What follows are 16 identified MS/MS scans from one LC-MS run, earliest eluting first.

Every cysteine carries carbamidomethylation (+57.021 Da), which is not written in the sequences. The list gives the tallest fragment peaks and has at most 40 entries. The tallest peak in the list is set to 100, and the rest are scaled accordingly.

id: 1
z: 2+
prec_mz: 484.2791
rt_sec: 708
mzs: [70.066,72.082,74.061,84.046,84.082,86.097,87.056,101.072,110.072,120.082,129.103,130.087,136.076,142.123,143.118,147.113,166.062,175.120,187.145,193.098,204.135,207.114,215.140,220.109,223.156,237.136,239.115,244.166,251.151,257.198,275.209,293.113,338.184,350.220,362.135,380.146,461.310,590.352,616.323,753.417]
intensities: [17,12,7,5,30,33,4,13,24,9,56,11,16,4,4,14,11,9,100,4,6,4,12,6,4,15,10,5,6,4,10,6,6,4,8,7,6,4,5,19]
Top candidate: TIYESVKK
Match confidence: 0.99
Modifications: none
Precursor mass error: +5.2 ppm
Share of listed intensity explained: 68%
Backbone bonds with an ion: 5 of 7
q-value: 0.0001
Explained peaks: 72.082 = imm V, 74.061 = a1, 84.046 = imm E-H2O, 84.082 = imm K-NH3, 86.097 = imm L/I, 129.103 = y1-H2O, 130.087 = y1-NH3, 136.076 = imm Y, 147.113 = y1, 187.145 = a2, 215.140 = b2, 257.198 = y2-H2O, 275.209 = y2, 293.113 = int(YE), 362.135 = int(YES-H2O), 380.146 = int(YES), 461.310 = y4, 590.352 = y5, 753.417 = y6

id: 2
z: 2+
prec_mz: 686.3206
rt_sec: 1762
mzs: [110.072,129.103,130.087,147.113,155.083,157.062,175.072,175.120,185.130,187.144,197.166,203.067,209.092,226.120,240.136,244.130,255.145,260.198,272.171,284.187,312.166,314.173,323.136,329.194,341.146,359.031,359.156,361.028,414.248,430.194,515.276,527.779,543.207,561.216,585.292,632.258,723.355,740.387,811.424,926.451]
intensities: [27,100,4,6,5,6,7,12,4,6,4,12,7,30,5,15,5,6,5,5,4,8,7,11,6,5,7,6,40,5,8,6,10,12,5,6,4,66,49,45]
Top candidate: SDDKDAPQWGPR
Match confidence: 0.99
Modifications: none
Precursor mass error: +3.8 ppm
Share of listed intensity explained: 56%
Backbone bonds with an ion: 9 of 11
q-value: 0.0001
Protein match: Corrinoid/iron-sulfur protein small subunit (acsD, Q1PYX6)
Taxon: Kuenenia stuttgartiensis
Explained peaks: 155.083 = int(GP), 175.072 = a2, 175.120 = y1, 203.067 = b2, 226.120 = int(PQ), 244.130 = int(DK), 255.145 = y2-NH3, 272.171 = y2, 312.166 = y3-NH3, 329.194 = y3, 359.156 = int(DDK), 430.194 = int(DKDA), 515.276 = y4, 527.779 = y9^2, 543.207 = b5-H2O, 561.216 = b5, 585.292 = y10^2, 632.258 = b6, 723.355 = y6-NH3, 740.387 = y6, 811.424 = y7, 926.451 = y8

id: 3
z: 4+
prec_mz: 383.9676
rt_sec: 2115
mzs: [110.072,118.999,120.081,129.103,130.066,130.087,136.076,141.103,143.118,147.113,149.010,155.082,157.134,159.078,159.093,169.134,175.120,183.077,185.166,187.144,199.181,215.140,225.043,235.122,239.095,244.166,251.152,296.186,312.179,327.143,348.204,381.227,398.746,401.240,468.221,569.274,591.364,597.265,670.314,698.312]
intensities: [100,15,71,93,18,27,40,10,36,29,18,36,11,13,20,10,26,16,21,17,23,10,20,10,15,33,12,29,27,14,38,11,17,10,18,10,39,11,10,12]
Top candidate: EAERETLIPLHPK
Match confidence: 0.90
Modifications: none
Precursor mass error: +3.6 ppm
Share of listed intensity explained: 46%
Backbone bonds with an ion: 4 of 12
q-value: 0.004
Protein match: Dihydrolipoamide acetyltransferase component of pyruvate dehydrogenase complex (sucB, Q1Q664)
Taxon: Kuenenia stuttgartiensis
Explained peaks: 110.072 = imm H, 129.103 = y1-H2O, 130.087 = y1-NH3, 147.113 = y1, 183.077 = b2-H2O, 244.166 = y2, 296.186 = y5^2, 348.204 = int(PLH), 381.227 = y3, 468.221 = b4-H2O, 591.364 = y5, 597.265 = b5-H2O, 698.312 = b6-H2O

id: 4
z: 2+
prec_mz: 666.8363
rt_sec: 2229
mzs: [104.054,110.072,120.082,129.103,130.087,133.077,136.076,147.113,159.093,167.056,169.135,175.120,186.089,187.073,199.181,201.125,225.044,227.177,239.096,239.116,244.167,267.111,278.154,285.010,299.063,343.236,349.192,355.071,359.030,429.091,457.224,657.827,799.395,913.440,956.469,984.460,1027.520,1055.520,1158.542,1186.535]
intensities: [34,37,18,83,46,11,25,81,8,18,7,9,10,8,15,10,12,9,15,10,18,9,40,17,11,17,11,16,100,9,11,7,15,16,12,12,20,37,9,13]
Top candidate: EVDRDAINAAMK
Match confidence: 0.90
Modifications: none
Precursor mass error: +5.8 ppm
Share of listed intensity explained: 47%
Backbone bonds with an ion: 5 of 11
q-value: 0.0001
Explained peaks: 104.054 = imm M, 129.103 = y1-H2O, 130.087 = y1-NH3, 147.113 = y1, 201.125 = a2, 278.154 = y2, 349.192 = y3, 457.224 = b8^2, 657.827 = parent-H2O^2, 799.395 = b7, 913.440 = b8, 1027.520 = a10, 1055.520 = b10

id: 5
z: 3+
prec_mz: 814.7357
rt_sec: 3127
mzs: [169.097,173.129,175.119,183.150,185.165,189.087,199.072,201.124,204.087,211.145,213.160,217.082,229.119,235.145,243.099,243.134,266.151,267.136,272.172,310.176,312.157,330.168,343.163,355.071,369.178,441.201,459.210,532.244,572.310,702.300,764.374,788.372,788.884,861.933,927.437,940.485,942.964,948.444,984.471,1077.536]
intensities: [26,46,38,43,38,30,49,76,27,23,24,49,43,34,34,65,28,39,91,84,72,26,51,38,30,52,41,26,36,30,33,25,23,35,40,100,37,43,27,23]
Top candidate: ESLEVYGTDDKKHPGVDYVYK
Match confidence: 0.90
Modifications: none
Precursor mass error: +4.2 ppm
Share of listed intensity explained: 42%
Backbone bonds with an ion: 8 of 20
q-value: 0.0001
Protein match: Sulfate adenylyltransferase (sat, Q1Q354)
Taxon: Kuenenia stuttgartiensis
Explained peaks: 189.087 = a2, 199.072 = b2-H2O, 217.082 = b2, 310.176 = y2, 312.157 = b3-H2O, 330.168 = b3, 369.178 = int(PGVD), 441.201 = b4-H2O, 459.210 = b4, 532.244 = int(PGVDY), 572.310 = y4, 927.437 = b17-NH3^2, 940.485 = y8, 942.964 = y16^2, 1077.536 = y9

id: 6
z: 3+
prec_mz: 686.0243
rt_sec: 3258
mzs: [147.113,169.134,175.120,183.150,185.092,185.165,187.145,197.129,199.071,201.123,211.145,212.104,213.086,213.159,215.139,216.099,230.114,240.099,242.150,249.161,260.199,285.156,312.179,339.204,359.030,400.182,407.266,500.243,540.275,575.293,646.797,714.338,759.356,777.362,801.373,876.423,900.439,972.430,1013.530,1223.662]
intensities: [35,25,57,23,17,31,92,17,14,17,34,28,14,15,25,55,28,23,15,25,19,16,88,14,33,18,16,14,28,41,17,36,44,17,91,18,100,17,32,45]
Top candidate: TNTTQSVTPLIVSSSPHMR
Match confidence: 0.90
Modifications: none
Precursor mass error: +4.5 ppm
Share of listed intensity explained: 37%
Backbone bonds with an ion: 8 of 18
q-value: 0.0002
Protein match: Ion-translocating oxidoreductase complex subunit D (rfnD, Q1Q5X4)
Taxon: Kuenenia stuttgartiensis
Explained peaks: 175.120 = y1, 199.071 = b2-NH3, 216.099 = b2, 400.182 = b4-H2O, 540.275 = y4, 714.338 = y6, 801.373 = y7, 900.439 = y8, 1013.530 = y9, 1223.662 = y11

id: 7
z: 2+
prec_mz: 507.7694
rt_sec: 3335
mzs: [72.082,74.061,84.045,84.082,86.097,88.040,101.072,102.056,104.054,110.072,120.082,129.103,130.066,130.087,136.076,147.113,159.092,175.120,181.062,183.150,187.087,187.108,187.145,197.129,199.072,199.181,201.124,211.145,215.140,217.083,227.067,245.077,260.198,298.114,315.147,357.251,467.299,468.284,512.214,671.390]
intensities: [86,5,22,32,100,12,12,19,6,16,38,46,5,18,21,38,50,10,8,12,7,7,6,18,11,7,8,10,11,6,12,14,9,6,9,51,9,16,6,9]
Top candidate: EDVWQPLK
Match confidence: 0.99
Modifications: none
Precursor mass error: +6.0 ppm
Share of listed intensity explained: 76%
Backbone bonds with an ion: 5 of 7
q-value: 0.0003
Protein match: Aconitate hydratase A (acnA, Q1Q0V3)
Taxon: Kuenenia stuttgartiensis
Explained peaks: 72.082 = imm V, 84.045 = imm E-H2O, 84.082 = imm K-NH3, 86.097 = imm L/I, 88.040 = imm D, 101.072 = imm Q, 102.056 = a1, 129.103 = y1-H2O, 130.087 = y1-NH3, 147.113 = y1, 159.092 = imm W, 183.150 = int(PL-CO), 211.145 = int(PL), 217.083 = a2, 227.067 = b2-H2O, 245.077 = b2, 260.198 = y2, 315.147 = int(WQ), 357.251 = y3, 467.299 = y4-H2O, 468.284 = y4-NH3, 512.214 = b4-H2O, 671.390 = y5

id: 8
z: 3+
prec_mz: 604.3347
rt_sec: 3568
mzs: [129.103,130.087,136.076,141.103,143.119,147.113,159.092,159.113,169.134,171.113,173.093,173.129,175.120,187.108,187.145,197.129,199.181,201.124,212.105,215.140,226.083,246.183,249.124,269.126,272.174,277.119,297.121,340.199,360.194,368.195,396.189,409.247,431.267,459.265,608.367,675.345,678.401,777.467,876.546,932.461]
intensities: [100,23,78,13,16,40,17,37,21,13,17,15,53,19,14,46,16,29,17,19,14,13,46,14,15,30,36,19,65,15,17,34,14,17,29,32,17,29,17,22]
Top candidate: (pyro)-QNAVAEPNKVVEFVKR
Match confidence: 0.99
Modifications: cyclisation to pyroglutamate on the N-terminus
Precursor mass error: +4.7 ppm
Share of listed intensity explained: 22%
Backbone bonds with an ion: 7 of 15
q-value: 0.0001
Explained peaks: 175.120 = y1, 226.083 = b2, 269.126 = a3, 297.121 = b3, 340.199 = int(PNK), 368.195 = a4, 396.189 = b4, 608.367 = y10^2, 678.401 = y5, 777.467 = y6

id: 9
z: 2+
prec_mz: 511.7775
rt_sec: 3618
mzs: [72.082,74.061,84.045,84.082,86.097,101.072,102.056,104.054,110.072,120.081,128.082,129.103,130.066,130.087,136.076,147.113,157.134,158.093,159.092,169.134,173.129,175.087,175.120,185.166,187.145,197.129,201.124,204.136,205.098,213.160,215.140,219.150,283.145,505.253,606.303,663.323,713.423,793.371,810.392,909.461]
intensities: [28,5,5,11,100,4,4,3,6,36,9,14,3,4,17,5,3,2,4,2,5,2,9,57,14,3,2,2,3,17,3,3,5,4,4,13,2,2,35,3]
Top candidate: IVFGTSGWR
Match confidence: 0.99
Modifications: none
Precursor mass error: +5.8 ppm
Share of listed intensity explained: 71%
Backbone bonds with an ion: 6 of 8
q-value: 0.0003
Protein match: Putative phosphoglucomutase (pgm, A0A6G7GY81)
Taxon: Kuenenia stuttgartiensis
Explained peaks: 72.082 = imm V, 74.061 = imm T, 86.097 = imm L/I, 120.081 = imm F, 158.093 = y1-NH3, 159.092 = imm W, 175.120 = y1, 185.166 = a2, 205.098 = int(FG), 213.160 = b2, 505.253 = y4, 606.303 = y5, 663.323 = y6, 793.371 = y7-NH3, 810.392 = y7, 909.461 = y8

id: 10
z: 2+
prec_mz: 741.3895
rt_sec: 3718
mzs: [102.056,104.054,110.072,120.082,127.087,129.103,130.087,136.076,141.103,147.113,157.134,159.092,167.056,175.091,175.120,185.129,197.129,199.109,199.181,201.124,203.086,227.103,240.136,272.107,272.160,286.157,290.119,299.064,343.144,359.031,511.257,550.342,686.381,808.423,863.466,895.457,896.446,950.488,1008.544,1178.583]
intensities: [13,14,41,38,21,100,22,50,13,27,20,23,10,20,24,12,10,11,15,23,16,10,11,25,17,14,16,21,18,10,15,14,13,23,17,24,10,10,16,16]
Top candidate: AMSAILSPTVNSYK
Match confidence: 0.99
Modifications: none
Precursor mass error: +3.3 ppm
Share of listed intensity explained: 49%
Backbone bonds with an ion: 7 of 13
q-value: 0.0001
Explained peaks: 104.054 = imm M, 129.103 = y1-H2O, 130.087 = y1-NH3, 136.076 = imm Y, 147.113 = y1, 175.091 = a2, 203.086 = b2, 272.107 = b3-H2O, 272.160 = int(SAI), 290.119 = b3, 343.144 = b4-H2O, 511.257 = y4, 808.423 = y7, 895.457 = y8, 1008.544 = y9

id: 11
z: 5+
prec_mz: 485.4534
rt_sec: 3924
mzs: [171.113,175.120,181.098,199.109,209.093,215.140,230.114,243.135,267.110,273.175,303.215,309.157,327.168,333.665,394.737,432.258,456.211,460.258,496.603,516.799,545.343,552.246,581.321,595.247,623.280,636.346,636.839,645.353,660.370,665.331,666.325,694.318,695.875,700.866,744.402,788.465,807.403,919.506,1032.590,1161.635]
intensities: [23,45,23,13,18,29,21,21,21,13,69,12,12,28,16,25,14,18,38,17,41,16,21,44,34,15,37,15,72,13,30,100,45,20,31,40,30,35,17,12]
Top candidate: AAEHEGVIEPTQELMKDIEKR
Match confidence: 0.99
Modifications: none
Precursor mass error: +5.9 ppm
Share of listed intensity explained: 89%
Backbone bonds with an ion: 15 of 20
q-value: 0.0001
Explained peaks: 171.113 = int(PT-CO), 175.120 = y1, 181.098 = int(PT-H2O), 199.109 = int(PT), 215.140 = int(IE-CO), 230.114 = int(TQ), 243.135 = int(IE), 267.110 = int(EH), 273.175 = y4^2, 303.215 = y2, 309.157 = int(PTQ-H2O), 327.168 = int(PTQ), 394.737 = y6^2, 432.258 = y3, 456.211 = int(EPTQ), 460.258 = y7^2, 496.603 = y12^3, 516.799 = y8^2, 545.343 = y4, 581.321 = y9^2, 595.247 = b6, 636.346 = y10-H2O^2, 636.839 = y10-NH3^2, 645.353 = y10^2, 660.370 = y5, 666.325 = a7, 694.318 = b7, 695.875 = y11^2, 744.402 = y12^2, 788.465 = y6, 807.403 = b8, 919.506 = y7, 1032.590 = y8, 1161.635 = y9

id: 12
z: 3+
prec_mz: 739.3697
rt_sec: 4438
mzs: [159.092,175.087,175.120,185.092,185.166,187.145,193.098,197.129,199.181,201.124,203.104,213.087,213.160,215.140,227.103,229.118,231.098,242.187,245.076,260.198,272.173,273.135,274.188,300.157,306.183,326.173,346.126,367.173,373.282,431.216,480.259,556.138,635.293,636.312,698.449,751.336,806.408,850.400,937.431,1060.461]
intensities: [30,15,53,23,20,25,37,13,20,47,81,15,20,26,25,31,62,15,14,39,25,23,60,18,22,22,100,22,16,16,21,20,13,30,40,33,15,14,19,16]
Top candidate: TEDIAFGATM(ox)HNVDPEVIIK
Match confidence: 0.90
Modifications: oxidation on M10
Precursor mass error: +1.9 ppm
Share of listed intensity explained: 37%
Backbone bonds with an ion: 5 of 19
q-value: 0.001
Explained peaks: 187.145 = y3^2, 203.104 = a2, 213.087 = b2-H2O, 231.098 = b2, 242.187 = y2-H2O, 260.198 = y2, 300.157 = int(DIA), 326.173 = int(PEV), 346.126 = b3, 373.282 = y3, 698.449 = y6

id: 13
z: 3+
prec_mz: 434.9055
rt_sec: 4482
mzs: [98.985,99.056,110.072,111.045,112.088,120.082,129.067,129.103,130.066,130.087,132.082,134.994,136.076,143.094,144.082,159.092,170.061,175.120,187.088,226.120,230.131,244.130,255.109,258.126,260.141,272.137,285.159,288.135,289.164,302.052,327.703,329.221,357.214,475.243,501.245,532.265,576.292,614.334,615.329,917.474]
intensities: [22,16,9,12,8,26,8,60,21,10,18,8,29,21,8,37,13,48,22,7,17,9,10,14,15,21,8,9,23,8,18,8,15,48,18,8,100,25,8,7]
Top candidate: AWKDLITWNR
Match confidence: 0.99
Modifications: none
Precursor mass error: +5.1 ppm
Share of listed intensity explained: 51%
Backbone bonds with an ion: 7 of 9
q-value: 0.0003
Protein match: Similar to second small heat shock protein (Hsp2, Q1Q6Q3)
Taxon: Kuenenia stuttgartiensis
Explained peaks: 112.088 = imm R-NH3, 159.092 = imm W, 175.120 = y1, 230.131 = a2, 244.130 = int(KD), 258.126 = b2, 260.141 = int(TW-CO), 272.137 = y2-NH3, 288.135 = int(TW), 289.164 = y2, 357.214 = int(KDL), 475.243 = y3, 501.245 = b4, 576.292 = y4, 614.334 = b5

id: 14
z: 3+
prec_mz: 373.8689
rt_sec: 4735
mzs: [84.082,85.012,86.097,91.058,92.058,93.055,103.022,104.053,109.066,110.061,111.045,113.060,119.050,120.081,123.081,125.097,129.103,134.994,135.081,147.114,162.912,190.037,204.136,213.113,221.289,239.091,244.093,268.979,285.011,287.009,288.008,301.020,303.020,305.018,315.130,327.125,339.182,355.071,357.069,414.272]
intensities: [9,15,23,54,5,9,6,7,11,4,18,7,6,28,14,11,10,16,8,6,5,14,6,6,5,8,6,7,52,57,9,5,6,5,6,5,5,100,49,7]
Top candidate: DGAALMFPLGK
Match confidence: 0.90
Modifications: none
Precursor mass error: +4.9 ppm
Share of listed intensity explained: 17%
Backbone bonds with an ion: 5 of 10
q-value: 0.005
Explained peaks: 84.082 = imm K-NH3, 86.097 = imm L/I, 104.053 = imm M, 120.081 = imm F, 129.103 = y1-H2O, 147.114 = y1, 204.136 = y2, 244.093 = b3, 315.130 = b4, 414.272 = y4

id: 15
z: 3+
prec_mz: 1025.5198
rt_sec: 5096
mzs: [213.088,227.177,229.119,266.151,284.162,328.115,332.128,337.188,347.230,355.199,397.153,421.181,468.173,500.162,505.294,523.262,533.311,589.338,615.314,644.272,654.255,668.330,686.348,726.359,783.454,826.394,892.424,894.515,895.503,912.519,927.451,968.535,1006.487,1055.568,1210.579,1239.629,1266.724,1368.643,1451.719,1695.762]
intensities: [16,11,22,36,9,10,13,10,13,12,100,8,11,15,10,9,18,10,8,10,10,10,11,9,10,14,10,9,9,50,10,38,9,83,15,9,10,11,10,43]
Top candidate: LLANKGDSLPVSAIPDDGTWPTGTTQYEK
Match confidence: 0.90
Modifications: none
Precursor mass error: +4.3 ppm
Share of listed intensity explained: 39%
Backbone bonds with an ion: 10 of 28
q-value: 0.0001
Protein match: Pyruvate:ferredoxin (Flavodoxin) oxidoreductase (nifJ, Q1Q552)
Taxon: Kuenenia stuttgartiensis
Explained peaks: 227.177 = b2, 266.151 = int(PVS-H2O), 284.162 = int(PVS), 328.115 = int(PDD), 355.199 = int(PVSA), 505.294 = b10^2, 589.338 = b12-H2O^2, 668.330 = y5, 826.394 = y7, 894.515 = b9-H2O, 895.503 = b9-NH3, 912.519 = b9, 927.451 = y8, 1006.487 = y9-H2O, 1210.579 = y10, 1266.724 = b13, 1368.643 = y12, 1695.762 = y15

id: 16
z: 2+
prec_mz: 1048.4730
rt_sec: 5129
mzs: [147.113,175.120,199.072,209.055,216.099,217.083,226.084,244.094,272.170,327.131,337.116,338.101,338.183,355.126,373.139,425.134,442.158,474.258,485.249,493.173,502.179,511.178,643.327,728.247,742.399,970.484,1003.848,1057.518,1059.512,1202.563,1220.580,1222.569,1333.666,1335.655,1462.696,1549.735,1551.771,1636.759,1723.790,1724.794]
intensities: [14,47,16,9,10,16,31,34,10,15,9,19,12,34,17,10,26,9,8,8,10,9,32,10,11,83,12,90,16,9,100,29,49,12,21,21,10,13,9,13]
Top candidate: ENESSSEIYSPMVGTFYR
Match confidence: 0.99
Modifications: none
Precursor mass error: +5.3 ppm
Share of listed intensity explained: 77%
Backbone bonds with an ion: 14 of 17
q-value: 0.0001
Protein match: Biotin carboxyl carrier protein of acetyl-CoA carboxylase (accB, Q1Q0S2)
Taxon: Kuenenia stuttgartiensis
Explained peaks: 175.120 = y1, 199.072 = int(ES-H2O), 216.099 = a2, 217.083 = int(ES), 226.084 = b2-H2O, 244.094 = b2, 338.183 = y2, 355.126 = b3-H2O, 373.139 = b3, 442.158 = b4-H2O, 485.249 = y3, 643.327 = y5, 742.399 = y6, 970.484 = y8, 1057.518 = y9, 1202.563 = y10-H2O, 1220.580 = y10, 1333.666 = y11, 1462.696 = y12, 1549.735 = y13, 1636.759 = y14, 1723.790 = y15, 1724.794 = y15 isotope

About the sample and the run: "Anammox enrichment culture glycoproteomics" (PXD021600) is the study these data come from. Species in the dataset: Candidatus Kuenenia stuttgartensis and Candidatus Brocadia sapporoensis. The study characterises the surface-layer protein glycosylation of anammox bacteria, mainly Ca. Kuenenia stuttgartiensis, using a new untargeted glycoproteomics approach that bins glycan masses from high-resolution shotgun proteomics data. Enrichment culture biomass and a gel-isolated putative surface-layer protein of Ca. Brocadia sapporoensis were analysed. Sample conditions: material: enrichment culture biomass. The sample was digested using trypsin. Spectra from Q Exactive, fragmentation method HCD.